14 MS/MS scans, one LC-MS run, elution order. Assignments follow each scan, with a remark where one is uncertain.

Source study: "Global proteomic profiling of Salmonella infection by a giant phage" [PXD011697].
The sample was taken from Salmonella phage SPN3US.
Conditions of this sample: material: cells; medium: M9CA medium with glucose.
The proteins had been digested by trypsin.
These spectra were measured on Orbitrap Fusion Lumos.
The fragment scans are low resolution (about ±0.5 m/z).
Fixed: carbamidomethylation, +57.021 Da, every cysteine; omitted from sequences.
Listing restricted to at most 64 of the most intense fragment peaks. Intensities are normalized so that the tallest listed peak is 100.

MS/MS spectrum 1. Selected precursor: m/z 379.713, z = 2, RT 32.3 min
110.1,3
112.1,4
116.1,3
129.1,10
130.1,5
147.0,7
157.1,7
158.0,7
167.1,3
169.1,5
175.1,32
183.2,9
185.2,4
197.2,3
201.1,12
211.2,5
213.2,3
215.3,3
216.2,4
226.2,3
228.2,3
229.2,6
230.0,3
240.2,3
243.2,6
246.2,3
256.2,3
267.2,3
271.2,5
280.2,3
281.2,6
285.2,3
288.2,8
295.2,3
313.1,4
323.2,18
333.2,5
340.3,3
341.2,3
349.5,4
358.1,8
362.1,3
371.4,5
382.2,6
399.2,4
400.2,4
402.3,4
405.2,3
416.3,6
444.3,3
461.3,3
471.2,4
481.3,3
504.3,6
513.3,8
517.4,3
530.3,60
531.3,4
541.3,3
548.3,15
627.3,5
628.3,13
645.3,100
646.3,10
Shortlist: no reliable match
Observed mass: 757.411 Da

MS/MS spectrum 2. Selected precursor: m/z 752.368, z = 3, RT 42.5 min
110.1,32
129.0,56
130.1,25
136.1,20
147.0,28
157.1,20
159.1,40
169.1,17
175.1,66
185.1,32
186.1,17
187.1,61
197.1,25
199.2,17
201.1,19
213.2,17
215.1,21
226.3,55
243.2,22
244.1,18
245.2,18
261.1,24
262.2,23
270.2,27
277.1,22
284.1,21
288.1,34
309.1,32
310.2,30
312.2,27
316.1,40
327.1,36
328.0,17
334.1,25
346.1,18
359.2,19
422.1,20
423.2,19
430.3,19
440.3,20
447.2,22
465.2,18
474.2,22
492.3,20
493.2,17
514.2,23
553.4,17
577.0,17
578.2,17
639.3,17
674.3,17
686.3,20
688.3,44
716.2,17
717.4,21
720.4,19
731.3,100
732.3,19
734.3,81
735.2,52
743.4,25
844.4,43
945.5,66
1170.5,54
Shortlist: no peptide assigned
Observed mass: 2254.082 Da

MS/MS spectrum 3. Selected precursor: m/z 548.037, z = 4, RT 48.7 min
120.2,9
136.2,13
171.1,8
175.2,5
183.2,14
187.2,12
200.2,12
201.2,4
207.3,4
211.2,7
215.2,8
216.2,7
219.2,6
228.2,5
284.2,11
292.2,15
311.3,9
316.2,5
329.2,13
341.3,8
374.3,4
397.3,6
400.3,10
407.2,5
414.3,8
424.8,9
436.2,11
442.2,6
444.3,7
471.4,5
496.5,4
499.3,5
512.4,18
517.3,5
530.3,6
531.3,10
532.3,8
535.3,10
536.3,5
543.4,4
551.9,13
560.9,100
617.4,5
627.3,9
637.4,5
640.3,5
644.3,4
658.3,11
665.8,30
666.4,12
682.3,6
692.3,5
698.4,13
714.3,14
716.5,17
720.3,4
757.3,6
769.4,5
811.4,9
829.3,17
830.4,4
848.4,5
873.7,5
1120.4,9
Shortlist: not identified
Observed mass: 2188.119 Da

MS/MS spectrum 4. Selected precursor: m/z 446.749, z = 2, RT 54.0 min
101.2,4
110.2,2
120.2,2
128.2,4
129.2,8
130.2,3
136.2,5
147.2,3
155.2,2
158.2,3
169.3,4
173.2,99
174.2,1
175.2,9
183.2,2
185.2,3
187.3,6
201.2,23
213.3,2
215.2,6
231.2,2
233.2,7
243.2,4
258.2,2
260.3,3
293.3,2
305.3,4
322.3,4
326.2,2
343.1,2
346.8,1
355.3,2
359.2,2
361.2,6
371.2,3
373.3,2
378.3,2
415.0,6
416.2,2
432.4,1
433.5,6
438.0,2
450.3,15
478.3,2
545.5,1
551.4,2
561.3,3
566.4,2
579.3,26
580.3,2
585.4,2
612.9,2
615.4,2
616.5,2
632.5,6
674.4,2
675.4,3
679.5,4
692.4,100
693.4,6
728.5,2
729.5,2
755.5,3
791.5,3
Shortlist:
1) TVLEQFR, 0.95
PTMs: none; Molecular formula: C40H65N11O12; Share of listed intensity explained: 67%; Bond coverage: 6 of 6; Observed mass: 891.483 Da
Matched peaks:
y1-NH3 158.2
a2 173.2
y1 175.2
b2 201.2
y2-NH3 305.3
y2 322.3
y3 450.3
y4-H2O 561.3
y4 579.3
y4 M+1 580.3
y5-NH3 675.4
y5 692.4
y5 M+1 693.4
y6 791.5

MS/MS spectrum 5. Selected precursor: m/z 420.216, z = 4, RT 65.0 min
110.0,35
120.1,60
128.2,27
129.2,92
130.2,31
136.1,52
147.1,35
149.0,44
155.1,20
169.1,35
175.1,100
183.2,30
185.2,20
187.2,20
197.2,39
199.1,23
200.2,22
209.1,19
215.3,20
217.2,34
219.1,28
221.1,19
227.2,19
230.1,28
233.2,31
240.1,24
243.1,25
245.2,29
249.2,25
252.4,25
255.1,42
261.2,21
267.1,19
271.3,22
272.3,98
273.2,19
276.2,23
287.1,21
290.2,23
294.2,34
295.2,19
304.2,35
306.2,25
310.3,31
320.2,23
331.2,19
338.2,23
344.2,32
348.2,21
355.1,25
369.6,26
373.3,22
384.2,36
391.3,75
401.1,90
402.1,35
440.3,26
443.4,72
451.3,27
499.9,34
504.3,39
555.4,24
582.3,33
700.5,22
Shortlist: no confident match
Observed mass: 1676.835 Da

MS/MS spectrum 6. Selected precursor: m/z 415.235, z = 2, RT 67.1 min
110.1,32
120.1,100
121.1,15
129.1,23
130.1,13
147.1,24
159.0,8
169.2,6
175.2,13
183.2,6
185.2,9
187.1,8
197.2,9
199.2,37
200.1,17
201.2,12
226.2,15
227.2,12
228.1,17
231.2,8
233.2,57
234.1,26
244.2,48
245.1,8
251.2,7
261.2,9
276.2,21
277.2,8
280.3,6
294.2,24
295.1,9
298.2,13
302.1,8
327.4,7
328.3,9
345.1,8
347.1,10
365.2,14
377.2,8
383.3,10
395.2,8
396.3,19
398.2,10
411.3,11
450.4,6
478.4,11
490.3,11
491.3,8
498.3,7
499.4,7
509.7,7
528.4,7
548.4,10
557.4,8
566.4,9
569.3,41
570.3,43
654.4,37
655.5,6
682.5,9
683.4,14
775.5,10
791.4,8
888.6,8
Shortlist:
1) FIAGFFK, 0.80
Observed mass: 828.455 Da
Matched peaks:
y1-H2O 129.1
y1 147.1
a2 233.2
b2 261.2
y2-H2O 276.2
y2 294.2
y4 498.3
y5 569.3
y6 682.5
b6 683.4

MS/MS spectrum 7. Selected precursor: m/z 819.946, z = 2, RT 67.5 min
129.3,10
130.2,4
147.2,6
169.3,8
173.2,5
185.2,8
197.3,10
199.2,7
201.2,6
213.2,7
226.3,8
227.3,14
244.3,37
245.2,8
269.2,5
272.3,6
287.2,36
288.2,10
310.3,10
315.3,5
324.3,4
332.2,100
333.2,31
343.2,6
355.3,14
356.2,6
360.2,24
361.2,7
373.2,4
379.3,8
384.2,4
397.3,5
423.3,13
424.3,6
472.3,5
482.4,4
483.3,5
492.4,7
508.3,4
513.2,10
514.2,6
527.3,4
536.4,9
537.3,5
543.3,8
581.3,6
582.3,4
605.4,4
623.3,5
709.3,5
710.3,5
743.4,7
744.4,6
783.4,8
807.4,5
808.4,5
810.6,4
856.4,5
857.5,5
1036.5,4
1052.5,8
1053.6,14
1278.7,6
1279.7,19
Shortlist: no reliable match
Observed mass: 1637.877 Da

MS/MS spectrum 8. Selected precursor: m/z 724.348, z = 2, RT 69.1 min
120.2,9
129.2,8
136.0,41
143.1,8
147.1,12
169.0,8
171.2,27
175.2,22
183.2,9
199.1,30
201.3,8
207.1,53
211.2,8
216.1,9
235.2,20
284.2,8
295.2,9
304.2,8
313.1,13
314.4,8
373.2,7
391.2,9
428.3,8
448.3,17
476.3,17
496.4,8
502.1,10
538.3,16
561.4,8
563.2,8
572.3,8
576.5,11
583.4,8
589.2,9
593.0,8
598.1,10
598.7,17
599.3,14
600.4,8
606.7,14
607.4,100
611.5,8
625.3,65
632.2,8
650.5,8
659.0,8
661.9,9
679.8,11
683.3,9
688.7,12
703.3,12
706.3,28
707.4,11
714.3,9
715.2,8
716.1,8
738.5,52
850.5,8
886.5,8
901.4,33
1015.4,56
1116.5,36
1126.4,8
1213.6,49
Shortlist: no peptide assigned
Observed mass: 1446.681 Da

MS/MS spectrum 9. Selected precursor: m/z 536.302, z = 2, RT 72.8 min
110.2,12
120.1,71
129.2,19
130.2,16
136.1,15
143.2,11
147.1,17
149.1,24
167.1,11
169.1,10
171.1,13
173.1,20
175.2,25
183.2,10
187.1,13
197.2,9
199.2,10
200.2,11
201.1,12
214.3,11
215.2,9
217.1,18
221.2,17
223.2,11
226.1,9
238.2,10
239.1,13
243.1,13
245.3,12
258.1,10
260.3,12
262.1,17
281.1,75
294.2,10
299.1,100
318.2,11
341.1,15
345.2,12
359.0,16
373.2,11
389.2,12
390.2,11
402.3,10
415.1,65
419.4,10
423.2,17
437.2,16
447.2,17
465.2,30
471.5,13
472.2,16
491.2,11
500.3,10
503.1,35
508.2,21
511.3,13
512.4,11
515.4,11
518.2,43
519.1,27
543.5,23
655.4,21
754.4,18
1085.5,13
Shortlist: unknown
Observed mass: 1070.589 Da

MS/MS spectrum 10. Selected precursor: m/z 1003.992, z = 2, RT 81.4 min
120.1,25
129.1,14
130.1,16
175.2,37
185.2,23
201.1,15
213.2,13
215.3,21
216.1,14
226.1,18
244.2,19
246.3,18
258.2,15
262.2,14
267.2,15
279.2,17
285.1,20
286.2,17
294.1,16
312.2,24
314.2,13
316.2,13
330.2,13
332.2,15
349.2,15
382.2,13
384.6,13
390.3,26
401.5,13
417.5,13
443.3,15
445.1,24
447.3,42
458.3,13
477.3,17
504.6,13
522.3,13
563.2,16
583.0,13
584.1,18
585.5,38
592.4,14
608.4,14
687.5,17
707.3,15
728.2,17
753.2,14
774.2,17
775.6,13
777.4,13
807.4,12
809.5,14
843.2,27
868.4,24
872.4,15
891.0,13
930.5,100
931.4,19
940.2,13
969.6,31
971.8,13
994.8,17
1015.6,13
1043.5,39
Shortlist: no reliable match
Observed mass: 2005.969 Da

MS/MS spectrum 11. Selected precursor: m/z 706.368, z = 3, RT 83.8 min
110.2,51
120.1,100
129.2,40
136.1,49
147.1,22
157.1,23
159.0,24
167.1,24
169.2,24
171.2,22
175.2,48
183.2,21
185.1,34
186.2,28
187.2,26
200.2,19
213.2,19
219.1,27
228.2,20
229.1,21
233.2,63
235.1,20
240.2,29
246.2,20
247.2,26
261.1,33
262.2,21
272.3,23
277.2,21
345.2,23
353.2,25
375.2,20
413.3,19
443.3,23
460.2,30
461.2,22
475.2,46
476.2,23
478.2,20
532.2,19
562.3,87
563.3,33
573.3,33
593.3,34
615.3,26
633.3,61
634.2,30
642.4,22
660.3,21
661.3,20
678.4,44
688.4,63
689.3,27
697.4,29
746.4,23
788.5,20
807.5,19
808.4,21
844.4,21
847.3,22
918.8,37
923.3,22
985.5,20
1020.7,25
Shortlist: no confident match
Observed mass: 2116.082 Da

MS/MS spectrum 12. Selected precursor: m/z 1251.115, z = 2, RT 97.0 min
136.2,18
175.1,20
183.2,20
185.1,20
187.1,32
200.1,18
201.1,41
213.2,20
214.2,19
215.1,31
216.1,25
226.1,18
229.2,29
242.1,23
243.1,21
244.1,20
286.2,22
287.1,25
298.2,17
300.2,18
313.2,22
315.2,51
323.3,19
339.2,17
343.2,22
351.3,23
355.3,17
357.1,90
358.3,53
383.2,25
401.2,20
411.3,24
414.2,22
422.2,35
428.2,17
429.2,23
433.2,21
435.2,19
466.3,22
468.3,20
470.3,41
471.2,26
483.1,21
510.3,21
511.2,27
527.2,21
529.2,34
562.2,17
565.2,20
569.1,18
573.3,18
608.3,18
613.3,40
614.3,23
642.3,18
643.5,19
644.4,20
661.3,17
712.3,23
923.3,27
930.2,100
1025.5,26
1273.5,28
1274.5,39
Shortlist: no reliable match
Observed mass: 2500.215 Da

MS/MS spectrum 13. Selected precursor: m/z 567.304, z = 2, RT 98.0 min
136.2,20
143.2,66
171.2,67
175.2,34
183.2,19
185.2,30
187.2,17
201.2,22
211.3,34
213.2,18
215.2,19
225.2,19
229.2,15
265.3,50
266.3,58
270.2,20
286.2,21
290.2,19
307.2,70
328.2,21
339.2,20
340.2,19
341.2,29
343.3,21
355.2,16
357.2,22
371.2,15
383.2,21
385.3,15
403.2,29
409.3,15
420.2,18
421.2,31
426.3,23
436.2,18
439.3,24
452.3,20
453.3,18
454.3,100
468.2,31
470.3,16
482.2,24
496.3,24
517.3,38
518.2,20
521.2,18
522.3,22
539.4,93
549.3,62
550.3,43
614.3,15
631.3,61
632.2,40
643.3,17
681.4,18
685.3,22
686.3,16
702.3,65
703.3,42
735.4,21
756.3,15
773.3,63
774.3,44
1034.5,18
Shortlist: unidentified
Observed mass: 1132.593 Da

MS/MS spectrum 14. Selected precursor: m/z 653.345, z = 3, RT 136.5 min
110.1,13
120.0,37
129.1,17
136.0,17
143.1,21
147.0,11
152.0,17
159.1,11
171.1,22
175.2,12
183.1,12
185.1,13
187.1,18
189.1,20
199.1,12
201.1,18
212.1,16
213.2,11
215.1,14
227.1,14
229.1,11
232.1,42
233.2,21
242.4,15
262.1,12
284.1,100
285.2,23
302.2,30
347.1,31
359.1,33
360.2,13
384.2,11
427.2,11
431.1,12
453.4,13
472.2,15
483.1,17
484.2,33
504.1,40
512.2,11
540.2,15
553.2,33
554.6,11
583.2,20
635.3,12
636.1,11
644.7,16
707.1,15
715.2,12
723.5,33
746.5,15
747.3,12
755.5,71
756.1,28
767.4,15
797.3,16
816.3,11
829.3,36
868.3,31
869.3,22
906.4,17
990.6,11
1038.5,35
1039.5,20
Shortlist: unidentified
Observed mass: 1957.013 Da